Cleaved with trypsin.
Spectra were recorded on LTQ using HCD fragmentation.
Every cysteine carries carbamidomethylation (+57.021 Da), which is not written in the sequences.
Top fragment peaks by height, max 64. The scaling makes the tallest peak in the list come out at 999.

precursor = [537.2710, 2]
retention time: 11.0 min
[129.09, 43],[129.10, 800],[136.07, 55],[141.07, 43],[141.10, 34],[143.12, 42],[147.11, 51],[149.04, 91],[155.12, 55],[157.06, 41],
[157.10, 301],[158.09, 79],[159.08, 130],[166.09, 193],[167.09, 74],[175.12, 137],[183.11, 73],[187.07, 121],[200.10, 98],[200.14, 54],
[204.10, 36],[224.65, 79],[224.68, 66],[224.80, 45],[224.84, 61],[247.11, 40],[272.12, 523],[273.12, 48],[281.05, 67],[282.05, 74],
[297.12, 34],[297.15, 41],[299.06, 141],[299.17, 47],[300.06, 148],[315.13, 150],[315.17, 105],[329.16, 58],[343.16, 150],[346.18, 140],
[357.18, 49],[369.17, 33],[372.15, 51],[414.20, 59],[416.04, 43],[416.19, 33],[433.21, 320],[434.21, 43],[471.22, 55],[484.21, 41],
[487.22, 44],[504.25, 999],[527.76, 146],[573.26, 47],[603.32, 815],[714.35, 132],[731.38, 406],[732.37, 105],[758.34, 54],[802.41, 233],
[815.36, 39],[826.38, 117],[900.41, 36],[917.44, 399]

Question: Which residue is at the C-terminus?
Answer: R (arginine).

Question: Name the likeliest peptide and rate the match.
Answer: {"GVDAQVASGGGR": "99%"}

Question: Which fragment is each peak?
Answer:
| m/z | ion |
|---|---|
| 175.12 | y1 |
| 346.18 | y4 |
| 433.21 | y5 |
| 504.25 | y6 |
| 603.32 | y7 |
| 731.38 | y8 |
| 802.41 | y9 |
| 917.44 | y10 |
| 157.10 | b2 |
| 272.12 | b3 |
| 343.16 | b4 |
| 471.22 | b5 |
| 158.09 | y1-NH3 |
| 329.16 | y4-NH3 |
| 416.19 | y5-NH3 |
| 487.22 | y6-NH3 |
| 714.35 | y8-NH3 |
| 357.18 | y8-H2O++ |
| 900.41 | y10-NH3 |
| 129.10 | a2 |
| 315.17 | a4 |
| 141.07 | int. AS-H2O |
| 159.08 | int. AS |
| 187.07 | int. DA |
| 200.10 | int. AQ |
| 299.17 | int. AQV |
| 315.13 | int. DAQ |
| 414.20 | int. VDAQ |

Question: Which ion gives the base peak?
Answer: The ion observed at m/z 504.25 is y6. It represents the last 6 residues (ASGGGR), charge 1+.

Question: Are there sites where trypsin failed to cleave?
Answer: None.